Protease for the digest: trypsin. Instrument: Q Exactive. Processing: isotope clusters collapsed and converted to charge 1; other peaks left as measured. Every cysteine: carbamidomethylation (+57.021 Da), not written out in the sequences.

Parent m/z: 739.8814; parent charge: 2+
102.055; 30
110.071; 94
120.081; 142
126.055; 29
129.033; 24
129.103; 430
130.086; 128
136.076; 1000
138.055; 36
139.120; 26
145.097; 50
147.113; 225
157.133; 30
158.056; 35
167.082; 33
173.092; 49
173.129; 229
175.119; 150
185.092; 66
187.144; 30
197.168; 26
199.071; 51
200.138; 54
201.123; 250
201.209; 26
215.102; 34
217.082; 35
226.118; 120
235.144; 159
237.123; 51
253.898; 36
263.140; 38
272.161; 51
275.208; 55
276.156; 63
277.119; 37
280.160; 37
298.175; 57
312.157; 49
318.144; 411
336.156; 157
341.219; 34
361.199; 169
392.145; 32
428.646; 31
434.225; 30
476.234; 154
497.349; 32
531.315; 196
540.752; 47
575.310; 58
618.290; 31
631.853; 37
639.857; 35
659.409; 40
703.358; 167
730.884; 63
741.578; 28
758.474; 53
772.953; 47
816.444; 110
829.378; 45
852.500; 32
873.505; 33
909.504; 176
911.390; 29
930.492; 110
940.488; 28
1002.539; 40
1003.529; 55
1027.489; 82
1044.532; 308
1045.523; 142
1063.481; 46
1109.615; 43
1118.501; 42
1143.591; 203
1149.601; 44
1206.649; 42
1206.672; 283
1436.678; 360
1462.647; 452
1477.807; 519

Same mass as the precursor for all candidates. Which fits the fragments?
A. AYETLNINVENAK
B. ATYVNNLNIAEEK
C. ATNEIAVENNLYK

B
The number of matched b and y ions is 1 for A, 11 for B and 2 for C.

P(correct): 99%
Annotated peaks: 136.076 = immonium Y; 129.103 = y1-18; 318.144 = b3-18; 1044.532 = y9; 147.113 = y1; 1143.591 = y10; 703.358 = y6; 336.156 = b3; 476.234 = y4; 130.086 = y1-17; 816.444 = y7; 930.492 = y8; 1027.489 = y9-17; 276.156 = y2; 730.884 = p-18(2+); 1003.529 = b9; 145.097 = a2; 173.092 = b2; 341.219 = internal-LNI; 102.055 = immonium E